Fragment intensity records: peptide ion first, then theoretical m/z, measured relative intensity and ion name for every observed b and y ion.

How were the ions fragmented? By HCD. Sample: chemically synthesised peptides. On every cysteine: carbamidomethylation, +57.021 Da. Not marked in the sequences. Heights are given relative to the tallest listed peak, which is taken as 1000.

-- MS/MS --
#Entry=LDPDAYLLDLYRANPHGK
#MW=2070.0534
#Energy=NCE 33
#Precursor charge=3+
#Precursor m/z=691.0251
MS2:
• 147.113 <120> y1
• 204.134 <330> y2
• 229.118 <360> b2
• 326.171 <30> b3
• 341.193 <110> y3
• 438.246 <360> y4
• 512.235 <30> b5
• 528.291 <300> y9++
• 552.289 <40> y5
• 585.804 <180> y10++
• 623.326 <70> y6
• 642.346 <480> y11++
• 675.298 <60> b6
• 698.888 <680> y12++
• 779.427 <80> y7
• 780.420 <650> y13++
• 788.383 <100> b7
• 815.939 <830> y14++
• 865.941 <30> b15++
• 873.452 <1000> y15++
• 921.979 <610> y16++
• 942.490 <130> y8
• 979.492 <80> y17++
• 1055.574 <150> y9
• 1170.601 <190> y10
• 1283.686 <200> y11
• 1396.770 <90> y12
• 1559.833 <20> y13

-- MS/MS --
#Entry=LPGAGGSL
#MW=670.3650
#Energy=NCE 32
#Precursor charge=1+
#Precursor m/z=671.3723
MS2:
• 132.102 <10> y1
• 211.144 <110> b2
• 219.134 <20> y2
• 268.166 <120> b3
• 333.177 <30> y4
• 339.203 <140> b4
• 396.224 <60> b5
• 404.214 <40> y5
• 453.246 <50> b6
• 461.235 <60> y6
• 540.278 <160> b7
• 558.288 <1000> y7

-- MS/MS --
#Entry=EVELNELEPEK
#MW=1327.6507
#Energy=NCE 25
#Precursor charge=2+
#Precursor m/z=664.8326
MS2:
• 147.113 <133> y1
• 229.118 <333> b2
• 358.161 <200> b3
• 373.208 <1000> y3
• 502.251 <267> y4
• 615.335 <200> y5
• 744.377 <200> y6
• 858.420 <333> y7
• 971.504 <133> y8
• 1100.547 <133> y9

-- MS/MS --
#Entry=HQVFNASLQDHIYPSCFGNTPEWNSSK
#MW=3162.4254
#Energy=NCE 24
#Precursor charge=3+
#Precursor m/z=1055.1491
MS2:
• 147.113 <30> y1
• 234.145 <40> y2
• 266.125 <590> b2
• 321.177 <70> y3
• 365.193 <190> b3
• 435.220 <90> y4
• 512.262 <70> b4
• 513.262 <20> b9++
• 621.299 <110> y5
• 626.305 <50> b5
• 639.305 <580> b11++
• 695.847 <710> b12++
• 697.342 <80> b6
• 750.342 <10> y6
• 777.378 <1000> b13++
• 784.374 <30> b7
• 805.849 <200> y14++
• 825.905 <40> b14++
• 847.394 <280> y7
• 869.421 <50> b15++
• 887.380 <160> y15++
• 897.458 <40> b8
• 943.923 <20> y16++
• 948.442 <60> y8
• 949.436 <80> b16++
• 1012.452 <120> y17++
• 1022.970 <120> b17++
• 1025.516 <40> b9
• 1051.481 <40> b18++
• 1062.485 <40> y9
• 1069.965 <50> y18++
• 1108.503 <60> b19++
• 1119.506 <100> y10
• 1133.995 <20> y19++
• 1140.543 <120> b10
• 1159.026 <180> b20++
• 1190.537 <30> y20++
• 1234.053 <80> y21++
• 1266.575 <80> y11
• 1269.571 <70> y22++
• 1272.074 <80> b22++
• 1277.602 <40> b11
• 1326.593 <80> y23++
• 1365.114 <30> b23++
• 1390.686 <60> b12
• 1400.127 <250> y24++
• 1422.135 <20> b24++
• 1426.606 <30> y12
• 1449.661 <480> y25++
• 1465.651 <20> b25++
• 1513.691 <160> y26++
• 1553.750 <80> b13
• 1610.690 <430> y14
• 1773.754 <180> y15
• 1886.838 <20> y16

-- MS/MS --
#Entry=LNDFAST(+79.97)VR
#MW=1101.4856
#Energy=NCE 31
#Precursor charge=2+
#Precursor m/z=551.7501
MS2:
• 175.119 <720> y1
• 228.134 <710> b2
• 274.187 <500> y2
• 343.161 <680> b3
• 542.233 <280> y4
• 613.271 <1000> y5
• 760.339 <490> y6
• 875.366 <730> y7
• 989.409 <250> y8

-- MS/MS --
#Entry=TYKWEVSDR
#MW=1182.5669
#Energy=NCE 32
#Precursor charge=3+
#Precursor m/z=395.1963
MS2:
• 175.119 <770> y1
• 189.093 <20> y3++
• 238.627 <10> y4++
• 265.118 <40> b2
• 290.146 <140> y2
• 377.178 <1000> y3
• 393.213 <30> b3
• 460.235 <150> y7++
• 476.246 <470> y4
• 505.235 <20> b8++
• 541.767 <20> y8++
• 579.293 <90> b4
• 605.289 <360> y5
• 708.335 <60> b5
• 791.368 <620> y6
• 919.463 <10> y7

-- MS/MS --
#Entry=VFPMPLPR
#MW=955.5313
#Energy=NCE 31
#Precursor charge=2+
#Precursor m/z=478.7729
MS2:
• 175.119 <20> y1
• 241.658 <90> y4++
• 247.144 <80> b2
• 272.172 <40> y2
• 307.178 <10> y5++
• 344.197 <10> b3
• 355.705 <100> y6++
• 385.256 <10> y3
• 429.239 <20> y7++
• 482.309 <1000> y4
• 613.349 <100> y5
• 685.374 <40> b6
• 710.402 <750> y6
• 857.470 <10> y7

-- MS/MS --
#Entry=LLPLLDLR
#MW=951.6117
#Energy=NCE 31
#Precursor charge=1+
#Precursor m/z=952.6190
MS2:
• 175.119 <190> y1
• 227.175 <20> b2
• 288.203 <1000> y2
• 324.228 <120> b3
• 403.230 <60> y3
• 437.312 <60> b4
• 550.396 <30> b5
• 665.423 <30> b6
• 726.451 <90> y6

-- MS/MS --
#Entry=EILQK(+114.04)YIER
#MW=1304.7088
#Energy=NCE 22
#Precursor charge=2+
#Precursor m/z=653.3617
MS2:
• 175.119 <170> y1
• 243.134 <270> b2
• 304.162 <230> y2
• 356.218 <110> b3
• 417.246 <140> y3
• 475.756 <280> y6++
• 484.277 <130> b4
• 532.298 <1000> y7++
• 580.309 <440> y4
• 588.840 <40> y8++
• 726.414 <100> b5
• 822.447 <470> y5
• 889.478 <70> b6
• 950.505 <410> y6
• 1002.562 <70> b7
• 1063.589 <450> y7
• 1131.604 <80> b8

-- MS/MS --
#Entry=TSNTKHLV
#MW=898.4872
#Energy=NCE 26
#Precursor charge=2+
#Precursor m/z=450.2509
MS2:
• 118.086 <294> y1
• 189.087 <804> b2
• 231.170 <765> y2
• 335.169 <333> b6++
• 356.211 <471> y6++
• 368.229 <706> y3
• 391.711 <902> b7++
• 399.727 <1000> y7++
• 496.324 <235> y4
• 597.372 <549> y5
• 669.331 <726> b6
• 711.415 <980> y6
• 798.447 <255> y7